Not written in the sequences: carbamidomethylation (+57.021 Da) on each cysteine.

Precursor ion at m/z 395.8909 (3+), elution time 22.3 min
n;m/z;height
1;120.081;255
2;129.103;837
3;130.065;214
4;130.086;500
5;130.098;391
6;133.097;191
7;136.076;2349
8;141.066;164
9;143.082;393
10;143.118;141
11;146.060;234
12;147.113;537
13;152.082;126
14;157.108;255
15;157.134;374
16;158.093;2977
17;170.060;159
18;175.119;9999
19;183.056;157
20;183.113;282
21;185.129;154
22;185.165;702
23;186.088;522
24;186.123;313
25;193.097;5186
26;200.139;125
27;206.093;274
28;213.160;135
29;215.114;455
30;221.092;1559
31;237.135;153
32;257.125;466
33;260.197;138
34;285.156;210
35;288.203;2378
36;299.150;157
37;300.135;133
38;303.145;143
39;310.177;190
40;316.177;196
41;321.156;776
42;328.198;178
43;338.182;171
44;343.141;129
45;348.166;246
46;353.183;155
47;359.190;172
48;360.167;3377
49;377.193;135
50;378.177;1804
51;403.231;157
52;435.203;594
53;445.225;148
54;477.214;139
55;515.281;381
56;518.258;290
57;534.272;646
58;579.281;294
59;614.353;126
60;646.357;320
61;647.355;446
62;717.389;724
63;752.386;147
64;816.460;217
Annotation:
175.119,y1
158.093,y1-NH3
288.203,y2
717.389,y6
257.125,int. AAN
157.134,a2
646.357,y5
518.258,y4
157.108,y1-H2O
816.460,y7
285.156,int. ANV
403.231,y3
353.183,b4-NH3
185.129,b2
Ranked matches:
#1 IAANVAKDDIR (99%)
Mods: none
Formula: C50H88N16O17
Matched intensity: 41%
Order not fixed by the main ion series: I1-A2, A3-N4

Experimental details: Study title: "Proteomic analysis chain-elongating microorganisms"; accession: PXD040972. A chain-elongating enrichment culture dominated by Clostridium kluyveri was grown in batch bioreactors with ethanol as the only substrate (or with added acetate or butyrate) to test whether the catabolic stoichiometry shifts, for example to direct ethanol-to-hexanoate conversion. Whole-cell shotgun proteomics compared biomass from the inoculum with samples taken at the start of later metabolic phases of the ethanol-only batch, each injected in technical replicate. Sample details: organism: Clostridium kluyveri-dominated enrichment culture; material: cell pellet; medium: mineral medium. Proteins were digested with trypsin. The peptide ions were fragmented by HCD; the mass spectrometer was Q Exactive.